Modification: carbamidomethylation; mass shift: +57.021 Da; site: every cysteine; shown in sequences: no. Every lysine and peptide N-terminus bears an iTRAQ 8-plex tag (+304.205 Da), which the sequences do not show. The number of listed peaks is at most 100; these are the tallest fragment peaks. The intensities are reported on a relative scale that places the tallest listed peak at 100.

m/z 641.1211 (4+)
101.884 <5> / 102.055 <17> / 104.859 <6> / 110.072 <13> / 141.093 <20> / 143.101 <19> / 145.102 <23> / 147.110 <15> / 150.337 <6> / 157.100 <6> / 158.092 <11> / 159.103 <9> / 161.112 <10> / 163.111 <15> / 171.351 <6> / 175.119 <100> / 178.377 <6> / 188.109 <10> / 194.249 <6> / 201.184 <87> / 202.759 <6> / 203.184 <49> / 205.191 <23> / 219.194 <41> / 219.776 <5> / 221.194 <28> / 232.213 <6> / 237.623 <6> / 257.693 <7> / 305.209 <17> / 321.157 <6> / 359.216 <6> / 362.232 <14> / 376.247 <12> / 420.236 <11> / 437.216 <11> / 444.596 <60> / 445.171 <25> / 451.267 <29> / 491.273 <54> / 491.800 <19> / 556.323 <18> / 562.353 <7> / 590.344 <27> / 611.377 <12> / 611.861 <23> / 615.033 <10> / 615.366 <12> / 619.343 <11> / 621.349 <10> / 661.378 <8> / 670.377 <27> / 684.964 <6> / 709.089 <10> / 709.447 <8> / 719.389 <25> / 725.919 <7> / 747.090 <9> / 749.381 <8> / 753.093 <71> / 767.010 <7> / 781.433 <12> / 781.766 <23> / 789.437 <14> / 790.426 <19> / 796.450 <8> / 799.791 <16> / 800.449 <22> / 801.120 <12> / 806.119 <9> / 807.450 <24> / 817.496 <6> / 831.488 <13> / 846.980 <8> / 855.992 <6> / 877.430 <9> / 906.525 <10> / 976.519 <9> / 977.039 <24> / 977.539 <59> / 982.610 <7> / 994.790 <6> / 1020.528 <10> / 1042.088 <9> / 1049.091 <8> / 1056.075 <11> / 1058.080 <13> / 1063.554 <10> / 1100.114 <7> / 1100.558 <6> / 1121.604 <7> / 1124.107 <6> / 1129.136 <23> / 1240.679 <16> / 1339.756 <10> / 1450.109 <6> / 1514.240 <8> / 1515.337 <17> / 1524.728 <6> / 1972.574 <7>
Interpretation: GEVEAKVEELKFDR
How sure: almost certain
Mods: only the fixed ones
Mass error: -3.0 ppm
Share of listed intensity explained: 30%
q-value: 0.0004
Protein match: Protein HTATIP2 (Htatip2, B0BNF8)
Residues: 148-161
Precursor neutral mass: 2560.455 Da
Stretches of unproven order: F12-D13
Fragment ions: 102.055 is E immonium, 158.092 is y1-NH3, 175.119 is y1, 305.209 is cleaved tag, 362.232 is b1, 437.216 is y3, 491.273 is b2, 491.800 is y5++, 556.323 is y6++, 562.353 is a3, 590.344 is b3, 611.861 is b6++, 615.033 is y10+++, 615.366 is y10+++ M+1, 670.377 is y8++, 709.089 is b11+++, 719.389 is b4, 725.919 is b8++, 781.433 is b9-H2O++, 790.426 is b5, 796.450 is b13+++, 846.980 is b10++, 982.610 is y5, 1240.679 is y7, 1339.756 is y8

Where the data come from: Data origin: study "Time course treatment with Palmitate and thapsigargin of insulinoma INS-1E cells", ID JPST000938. The sample analysed here came from Rattus rattus. Conditions of this sample: material: INS-1E insulinoma cells; strain: INS-1E. Digestion enzyme: trypsin. Tandem mass spectra were obtained on LTQ Orbitrap Velos by means of HCD fragmentation.